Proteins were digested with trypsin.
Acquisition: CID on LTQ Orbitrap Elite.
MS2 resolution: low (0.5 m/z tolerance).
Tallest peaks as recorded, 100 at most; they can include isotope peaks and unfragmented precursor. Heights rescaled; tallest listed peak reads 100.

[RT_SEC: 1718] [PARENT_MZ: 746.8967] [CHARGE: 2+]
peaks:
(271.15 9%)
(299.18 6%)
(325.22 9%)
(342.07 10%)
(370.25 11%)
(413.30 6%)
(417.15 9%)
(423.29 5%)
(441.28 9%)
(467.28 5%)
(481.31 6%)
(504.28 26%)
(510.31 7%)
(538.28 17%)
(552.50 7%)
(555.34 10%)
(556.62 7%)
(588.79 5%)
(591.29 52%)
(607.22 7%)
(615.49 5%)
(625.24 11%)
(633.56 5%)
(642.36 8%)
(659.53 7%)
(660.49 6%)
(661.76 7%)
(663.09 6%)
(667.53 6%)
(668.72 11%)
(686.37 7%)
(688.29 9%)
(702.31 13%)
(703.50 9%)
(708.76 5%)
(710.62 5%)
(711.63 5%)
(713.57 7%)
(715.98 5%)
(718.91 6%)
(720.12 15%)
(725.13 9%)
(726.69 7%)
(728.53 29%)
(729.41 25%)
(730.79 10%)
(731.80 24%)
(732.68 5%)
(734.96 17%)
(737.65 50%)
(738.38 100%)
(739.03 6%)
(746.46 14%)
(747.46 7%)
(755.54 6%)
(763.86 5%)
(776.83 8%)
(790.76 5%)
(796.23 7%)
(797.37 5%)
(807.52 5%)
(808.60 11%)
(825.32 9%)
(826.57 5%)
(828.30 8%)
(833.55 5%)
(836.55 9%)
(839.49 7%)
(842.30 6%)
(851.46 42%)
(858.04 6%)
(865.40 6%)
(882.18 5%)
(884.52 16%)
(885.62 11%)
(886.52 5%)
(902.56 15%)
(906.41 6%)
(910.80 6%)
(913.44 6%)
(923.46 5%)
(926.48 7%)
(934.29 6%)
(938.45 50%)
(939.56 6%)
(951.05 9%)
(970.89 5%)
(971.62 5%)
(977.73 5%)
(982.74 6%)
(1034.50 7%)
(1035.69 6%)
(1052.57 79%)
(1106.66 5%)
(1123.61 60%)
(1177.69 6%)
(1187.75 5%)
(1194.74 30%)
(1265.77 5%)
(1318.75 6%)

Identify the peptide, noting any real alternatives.
VGAAAANSIFSSEIR, probability 99%

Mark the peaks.
y4 at 504.28, y5 at 591.29, y7 at 851.46, y8 at 938.45, y9 at 1052.57, y10 at 1123.61, y11 at 1194.74, b4 at 299.18, b5 at 370.25, b6 at 441.28, b7 at 555.34, b8 at 642.36, b9 at 755.54, b10 at 902.56, y7-18 at 833.55, y9-18 at 1034.50, b6-18 at 423.29, b7-17 at 538.28, b8-17 at 625.24, b10-18 at 884.52, a6 at 413.30, a4 or y2-17 at 271.15, y3 or y7-18^2+ at 417.15, parent-18^2+ at 737.65, b10-18 isotope at 885.62, y8 isotope at 939.56, y9-18 isotope at 1035.69

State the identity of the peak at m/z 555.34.
The signal at m/z 555.34 corresponds to b7, namely the first 7 residues (VGAAAAN), charge 1+.

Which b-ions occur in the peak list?
b4, b5, b6, b7, b8, b9 and b10.